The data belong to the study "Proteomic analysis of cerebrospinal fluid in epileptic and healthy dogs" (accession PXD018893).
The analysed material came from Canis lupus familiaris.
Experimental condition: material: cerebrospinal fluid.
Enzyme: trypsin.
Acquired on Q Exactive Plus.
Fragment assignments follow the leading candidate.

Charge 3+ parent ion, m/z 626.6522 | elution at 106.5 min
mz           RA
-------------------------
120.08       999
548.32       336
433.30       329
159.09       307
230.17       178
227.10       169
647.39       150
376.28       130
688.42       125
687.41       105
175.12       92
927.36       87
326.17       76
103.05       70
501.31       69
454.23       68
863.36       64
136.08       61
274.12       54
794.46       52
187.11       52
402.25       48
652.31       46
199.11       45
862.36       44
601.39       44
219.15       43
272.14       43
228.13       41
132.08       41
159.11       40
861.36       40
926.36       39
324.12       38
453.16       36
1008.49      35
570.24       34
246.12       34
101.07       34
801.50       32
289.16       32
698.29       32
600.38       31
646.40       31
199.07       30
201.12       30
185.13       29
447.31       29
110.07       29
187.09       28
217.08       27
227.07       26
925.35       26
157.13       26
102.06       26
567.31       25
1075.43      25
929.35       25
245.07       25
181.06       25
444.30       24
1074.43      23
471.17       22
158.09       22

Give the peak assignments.
376.28 = y1 | 433.30 = y2 | 548.32 = y3 | 647.39 = y4 | 794.46 = y5 | 245.07 = b2 | 471.17 = b4 | 570.24 = b5 | 698.29 = b6 | 227.07 = b2-H2O | 324.12 = b3-H2O | 453.16 = b4-H2O | 102.06 = a1 | 217.08 = a2 | 199.11 = PE-CO internal | 201.12 = IS internal | 227.10 = PE internal | 228.13 = VQ internal | 246.12 = SW-CO internal | 274.12 = SW internal | 326.17 = PEV internal | 454.23 = PEVQ internal | 567.31 = PEVQI internal | 101.07 = imm(Q) | 120.08 = imm(F) | 159.09 = imm(W) | 230.17 = intact tag

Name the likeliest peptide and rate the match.
EDPEVQISWFVDGK[+229.1629] (almost certain)

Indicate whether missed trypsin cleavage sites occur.
No missed sites.

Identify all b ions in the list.
b2, b4, b5 and b6.

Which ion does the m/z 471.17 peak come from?
Peak at m/z 471.17, assigned b4: the first 4 residues (EDPE), charge 1+.